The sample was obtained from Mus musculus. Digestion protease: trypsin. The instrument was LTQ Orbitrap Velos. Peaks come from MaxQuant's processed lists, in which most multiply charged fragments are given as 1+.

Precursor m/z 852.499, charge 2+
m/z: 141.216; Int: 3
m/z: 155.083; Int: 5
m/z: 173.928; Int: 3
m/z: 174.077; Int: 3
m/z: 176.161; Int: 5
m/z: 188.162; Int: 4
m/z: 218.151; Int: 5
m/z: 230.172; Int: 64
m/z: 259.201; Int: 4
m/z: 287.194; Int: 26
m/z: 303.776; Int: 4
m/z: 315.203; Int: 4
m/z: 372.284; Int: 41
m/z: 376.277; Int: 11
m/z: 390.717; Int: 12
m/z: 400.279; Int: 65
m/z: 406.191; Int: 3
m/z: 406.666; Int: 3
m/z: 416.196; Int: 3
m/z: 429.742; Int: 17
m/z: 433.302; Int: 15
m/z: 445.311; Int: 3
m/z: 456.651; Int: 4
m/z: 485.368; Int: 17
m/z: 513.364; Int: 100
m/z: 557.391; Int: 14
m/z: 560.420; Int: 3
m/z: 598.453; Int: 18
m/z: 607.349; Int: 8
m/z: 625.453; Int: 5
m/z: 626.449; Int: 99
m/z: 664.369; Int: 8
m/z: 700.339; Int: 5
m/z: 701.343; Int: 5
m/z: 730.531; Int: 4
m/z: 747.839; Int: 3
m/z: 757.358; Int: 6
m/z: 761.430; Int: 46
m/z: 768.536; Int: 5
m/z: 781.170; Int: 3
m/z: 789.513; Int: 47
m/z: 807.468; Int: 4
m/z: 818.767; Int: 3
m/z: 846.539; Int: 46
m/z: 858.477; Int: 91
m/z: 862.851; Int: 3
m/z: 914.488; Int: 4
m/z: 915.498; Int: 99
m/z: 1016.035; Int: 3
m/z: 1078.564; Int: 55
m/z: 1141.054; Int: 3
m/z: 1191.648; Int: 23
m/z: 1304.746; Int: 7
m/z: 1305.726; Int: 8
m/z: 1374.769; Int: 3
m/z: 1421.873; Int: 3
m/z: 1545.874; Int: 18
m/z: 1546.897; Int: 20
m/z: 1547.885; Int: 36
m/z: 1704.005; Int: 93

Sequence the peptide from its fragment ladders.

The precursor, m/z 852.499 with charge state 2+, has neutral mass 1702.983 Da.

y series | from C-terminus | start H2O + H+ (19.018):
y1 376.277: +357.259 = K(+229.16)
y2 433.302: +57.025 = G
y3 607.349: +174.047 = C(+71.04)
y4 664.369: +57.020 = G
y5 761.430: +97.061 = P
y6 858.477: +97.047 = P
y7 915.498: +57.021 = G
y8 1078.564: +163.066 = Y
y9 1191.648: +113.084 = L/I
From the last y ion up to MH+: 512.34 = an unread stretch

In the b series, reading runs from the N-terminus and begins at a proton (1.007):
b1 287.194: +286.187 = G with the terminal +229.16
b2 400.279: +113.085 = L/I
b3 513.364: +113.085 = L/I
b4 626.449: +113.085 = L/I
b5 789.513: +163.064 = Y
b6 846.539: +57.026 = G

The matching sequence is (tmt)-GILLYGPPGC(pam)GK(tmt), which has a calculated mass of 1702.985 Da. The masses do not tell L from I, so that choice is not read from the ladders.

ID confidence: near certain, 99%
Assignments:
376.277 → y1
433.302 → y2
607.349 → y3
664.369 → y4
761.430 → y5
858.477 → y6
429.742 → y6++
915.498 → y7
1078.564 → y8
1191.648 → y9
287.194 → b1
400.279 → b2
513.364 → b3
626.449 → b4
789.513 → b5
846.539 → b6
259.201 → a1
372.284 → a2
485.368 → a3
598.453 → a4
1704.005 → prec
155.083 → internal GP
230.172 → intact tag